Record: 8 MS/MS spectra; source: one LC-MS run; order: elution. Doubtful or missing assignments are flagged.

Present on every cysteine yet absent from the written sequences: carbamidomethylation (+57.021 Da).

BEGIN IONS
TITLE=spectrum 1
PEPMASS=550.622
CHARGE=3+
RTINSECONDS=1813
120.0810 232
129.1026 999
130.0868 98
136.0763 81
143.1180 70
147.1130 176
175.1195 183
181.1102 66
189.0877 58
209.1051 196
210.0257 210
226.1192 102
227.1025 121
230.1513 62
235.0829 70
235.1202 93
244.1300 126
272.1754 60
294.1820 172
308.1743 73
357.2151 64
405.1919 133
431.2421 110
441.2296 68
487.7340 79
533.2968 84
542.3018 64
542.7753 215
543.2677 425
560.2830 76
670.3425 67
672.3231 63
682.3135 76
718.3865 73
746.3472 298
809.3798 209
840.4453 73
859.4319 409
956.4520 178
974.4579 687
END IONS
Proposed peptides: {"HAVSEGTKAVTKFTSS": "good, 90%"}
Formula: C71H116N20O25
Matched peaks: 120.08: imm F | 181.11: a2 | 209.11: b2 | 308.17: b3 | 441.23: b9++ | 670.34: y6 | 682.31: b7 | 840.45: y8

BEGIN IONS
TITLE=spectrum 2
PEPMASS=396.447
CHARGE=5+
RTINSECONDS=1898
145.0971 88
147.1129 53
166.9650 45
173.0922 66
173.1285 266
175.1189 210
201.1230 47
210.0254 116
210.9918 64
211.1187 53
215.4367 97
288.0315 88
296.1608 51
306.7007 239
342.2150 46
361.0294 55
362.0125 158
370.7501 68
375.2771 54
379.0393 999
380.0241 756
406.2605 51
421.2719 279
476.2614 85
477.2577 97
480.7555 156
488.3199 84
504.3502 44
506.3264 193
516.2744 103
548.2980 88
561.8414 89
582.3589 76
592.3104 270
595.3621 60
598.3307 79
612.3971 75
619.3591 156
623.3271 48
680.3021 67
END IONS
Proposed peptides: {"KVLRDNIQGITKPAIRR": "good, 90%"}
Formula: C86H156N30O23
Matched peaks: 175.12: y1 | 306.70: b5++ | 370.75: y6++ | 421.27: y7++ | 506.33: y9++ | 561.84: y10-NH3++ | 595.36: b5-NH3 | 612.40: y5

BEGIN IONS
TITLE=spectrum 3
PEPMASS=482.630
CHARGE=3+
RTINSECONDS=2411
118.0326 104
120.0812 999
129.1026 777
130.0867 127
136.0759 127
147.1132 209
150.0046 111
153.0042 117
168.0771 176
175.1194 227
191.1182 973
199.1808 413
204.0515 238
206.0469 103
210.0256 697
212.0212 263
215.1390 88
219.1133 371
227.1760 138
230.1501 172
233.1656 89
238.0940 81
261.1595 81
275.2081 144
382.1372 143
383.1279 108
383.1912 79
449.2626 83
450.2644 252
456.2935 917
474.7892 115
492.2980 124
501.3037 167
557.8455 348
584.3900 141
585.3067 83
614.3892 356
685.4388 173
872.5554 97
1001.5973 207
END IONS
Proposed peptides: {"AFLIEEQKIVKK": "firm, 99%"}
Formula: C68H116N16O18
Matched peaks: 120.08: imm F | 129.10: y1-H2O | 130.09: y1-NH3 | 147.11: y1 | 191.12: a2 | 199.18: int LI-CO | 219.11: b2 | 227.18: int LI | 233.17: int FL-CO | 261.16: int FL | 275.21: y2 | 492.30: y8-H2O++ | 501.30: y8++ | 557.85: y9++ | 614.39: y10++ | 872.56: y7 | 1001.60: y8

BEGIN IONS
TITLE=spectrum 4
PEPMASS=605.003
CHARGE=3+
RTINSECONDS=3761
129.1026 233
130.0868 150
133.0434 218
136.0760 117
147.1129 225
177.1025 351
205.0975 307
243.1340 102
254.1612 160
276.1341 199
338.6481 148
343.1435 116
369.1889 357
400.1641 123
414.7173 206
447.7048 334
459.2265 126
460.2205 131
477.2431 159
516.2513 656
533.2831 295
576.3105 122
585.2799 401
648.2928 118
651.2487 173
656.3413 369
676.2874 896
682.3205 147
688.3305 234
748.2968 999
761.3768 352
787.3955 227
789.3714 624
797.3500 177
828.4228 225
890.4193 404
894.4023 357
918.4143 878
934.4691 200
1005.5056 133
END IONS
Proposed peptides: {"VDRNAINELVLVGGSTR": "tentative, 60%"}
Matched peaks: 177.10: b3-H2O++ | 459.23: y5-H2O | 460.22: y5-NH3 | 477.24: y5 | 576.31: y6
Probably mixed in: GFAFVSYYQK, charge 2, m/z 605.30; its peaks: 147.11: y1 | 205.10: b2 | 276.13: b3 | 688.33: y5 | 787.40: y6 | 934.47: y7 | 1005.51: y8

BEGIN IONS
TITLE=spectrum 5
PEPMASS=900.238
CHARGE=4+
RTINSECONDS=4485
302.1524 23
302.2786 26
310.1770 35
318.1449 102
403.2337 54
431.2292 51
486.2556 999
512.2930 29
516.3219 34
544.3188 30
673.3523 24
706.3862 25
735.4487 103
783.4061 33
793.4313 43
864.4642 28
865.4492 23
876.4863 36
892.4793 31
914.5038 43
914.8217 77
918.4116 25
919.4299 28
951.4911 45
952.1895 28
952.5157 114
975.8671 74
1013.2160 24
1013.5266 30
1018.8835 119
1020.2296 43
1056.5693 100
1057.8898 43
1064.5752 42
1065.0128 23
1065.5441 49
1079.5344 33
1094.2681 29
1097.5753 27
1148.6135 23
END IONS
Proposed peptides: {"GPYLLEALDTMKEPTRPTDKPLRLPLQDVYK": "good, 90%"}
Formula: C163H265N41O48S
Matched peaks: 310.18: y2 | 318.14: b3 | 403.23: a4 | 431.23: b4 | 516.32: a5 | 544.32: b5 | 673.35: b6 | 735.45: y12++ | 914.50: y23+++ | 952.19: y24+++ | 975.87: y25+++ | 1018.88: y26+++ | 1056.57: y27+++ | 1065.01: b19++ | 1094.27: y28+++ | 1148.61: y29+++

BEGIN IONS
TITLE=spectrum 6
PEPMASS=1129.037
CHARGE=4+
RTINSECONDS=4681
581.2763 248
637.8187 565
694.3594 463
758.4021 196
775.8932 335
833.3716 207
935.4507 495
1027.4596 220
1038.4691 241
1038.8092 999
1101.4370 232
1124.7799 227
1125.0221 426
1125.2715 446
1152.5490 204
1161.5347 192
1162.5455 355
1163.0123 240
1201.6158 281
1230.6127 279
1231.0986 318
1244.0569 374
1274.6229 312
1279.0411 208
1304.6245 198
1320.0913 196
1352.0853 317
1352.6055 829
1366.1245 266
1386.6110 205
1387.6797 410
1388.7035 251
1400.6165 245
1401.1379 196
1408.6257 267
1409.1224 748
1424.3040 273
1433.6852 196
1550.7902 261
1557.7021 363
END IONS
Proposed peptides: {"RHPYFYAPELLYYANKYNGVFQECCQAEDKGACLLPK": "good, 90%"}
Formula: C205H298N52O58S3
Matched peaks: 581.28: b9++ | 637.82: b10++ | 694.36: b11++ | 775.89: b12++ | 935.45: b7 | 1027.46: y17++ | 1124.78: p-NH3++++ | 1125.02: p-NH3++++ iso1 | 1125.27: p-NH3++++ iso2 | 1152.55: b18++ | 1161.53: b9 | 1201.62: y11 | 1230.61: b20++ | 1244.06: y21++ | 1274.62: b10 | 1550.79: b12

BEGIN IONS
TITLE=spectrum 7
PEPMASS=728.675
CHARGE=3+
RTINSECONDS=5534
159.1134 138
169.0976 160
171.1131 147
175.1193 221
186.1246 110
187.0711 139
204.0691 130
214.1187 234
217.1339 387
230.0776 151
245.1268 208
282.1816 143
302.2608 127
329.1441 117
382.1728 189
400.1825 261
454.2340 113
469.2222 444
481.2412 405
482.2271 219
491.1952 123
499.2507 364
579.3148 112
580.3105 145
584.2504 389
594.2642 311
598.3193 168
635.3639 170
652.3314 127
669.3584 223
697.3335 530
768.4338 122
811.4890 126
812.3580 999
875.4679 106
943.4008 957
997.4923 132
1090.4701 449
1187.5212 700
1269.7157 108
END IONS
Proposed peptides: {"EGVNVVAVNDPFMDIDYMR": "firm, 99%"}
Formula: C95H146N24O31S2
Matched peaks: 171.11: int VA | 175.12: y1 | 186.12: int VN-CO | 187.07: b2 | 214.12: int VN | 217.13: int PF-CO | 230.08: int ND | 245.13: int PF | 329.14: int VND | 382.17: b4-H2O | 400.18: b4 | 469.22: y3 | 481.24: b5-H2O | 482.23: b5-NH3 | 491.20: int DPFM | 499.25: b5 | 580.31: b6-H2O | 584.25: y4 | 594.26: y9++ | 598.32: b6 | 652.33: b7-NH3 | 669.36: b7 | 697.33: y5 | 812.36: y6 | 943.40: y7 | 997.49: b10 | 1090.47: y8 | 1187.52: y9

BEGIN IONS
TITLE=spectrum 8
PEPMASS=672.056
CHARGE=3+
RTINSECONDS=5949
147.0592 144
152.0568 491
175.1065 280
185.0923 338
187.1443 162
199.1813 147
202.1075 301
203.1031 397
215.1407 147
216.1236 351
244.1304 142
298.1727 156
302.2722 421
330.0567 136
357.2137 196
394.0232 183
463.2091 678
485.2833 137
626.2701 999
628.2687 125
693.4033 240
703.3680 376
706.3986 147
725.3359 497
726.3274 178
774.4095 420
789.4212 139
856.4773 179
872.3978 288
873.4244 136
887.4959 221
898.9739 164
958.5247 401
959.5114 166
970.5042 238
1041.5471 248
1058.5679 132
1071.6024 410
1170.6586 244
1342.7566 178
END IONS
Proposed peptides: {"TTLTAAITAVLALAGDANAKK": "good, 90%"}
Formula: C88H156N24O29
Matched peaks: 175.11: a2 | 185.09: b2-H2O | 203.10: b2 | 298.17: b3-H2O | 357.21: int LTAA | 703.37: y7 | 774.41: y8 | 887.50: y9 | 958.52: y10 | 1071.60: y11 | 1170.66: y12 | 1342.76: y14

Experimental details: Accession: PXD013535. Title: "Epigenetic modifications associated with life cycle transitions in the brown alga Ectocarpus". Sample source (organism): Ectocarpus siliculosus. The sample: strain: Ec32; material: histones from isolated nuclei; extract: acid-extracted histones, SDS-PAGE gel band, protease digest. Peptides were generated by digestion with trypsin. Fragmentation was carried out by HCD, with Q Exactive HF-X as the instrument.